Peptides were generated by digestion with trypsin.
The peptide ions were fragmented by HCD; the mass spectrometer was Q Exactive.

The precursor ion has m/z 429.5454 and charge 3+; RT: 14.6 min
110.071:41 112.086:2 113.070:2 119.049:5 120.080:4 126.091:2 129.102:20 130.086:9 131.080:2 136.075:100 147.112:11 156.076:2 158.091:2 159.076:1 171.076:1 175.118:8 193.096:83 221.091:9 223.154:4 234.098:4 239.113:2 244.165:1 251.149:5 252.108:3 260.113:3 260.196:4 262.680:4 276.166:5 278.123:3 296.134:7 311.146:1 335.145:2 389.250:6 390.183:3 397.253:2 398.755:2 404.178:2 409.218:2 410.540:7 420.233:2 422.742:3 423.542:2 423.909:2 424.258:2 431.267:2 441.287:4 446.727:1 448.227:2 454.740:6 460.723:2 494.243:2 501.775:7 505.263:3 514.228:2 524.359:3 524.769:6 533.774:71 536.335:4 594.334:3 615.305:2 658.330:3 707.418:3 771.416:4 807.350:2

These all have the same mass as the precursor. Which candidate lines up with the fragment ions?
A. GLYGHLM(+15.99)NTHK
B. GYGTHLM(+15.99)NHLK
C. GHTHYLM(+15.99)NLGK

Option B. Match counts for b and y ions: 2 for A, 10 for B and 4 for C.

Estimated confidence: firm
Annotation: y1 = 147.112 | y2 = 260.196 | y3 = 397.253 | y5 = 658.330 | y6 = 771.416 | y7++ = 454.740 | y8++ = 505.263 | y9++ = 533.774 | y10++ = 615.305 | y10+++ = 410.540 | b2 = 221.091 | y1-H2O = 129.102 | y1-NH3 = 130.086 | y5-CH4SO = 594.334 | y6-CH4SO = 707.418 | y7-CH4SO++ = 422.742 | y9-CH4SO++ = 501.775 | y9-H2O++ = 524.769 | a2 = 193.096 | precursor-H2O+++ = 423.542 | int(GT-CO) = 131.080 | int(GT) = 159.076 | int(HL-CO) = 223.154 | int(TH) = 239.113 | int(HL) = 251.149 | int(NH) = 252.108 | int(GTH-H2O) = 278.123 | int(GTH) = 296.134 | int(GTHL) = 409.218 | H immonium = 110.071 | Y immonium = 136.075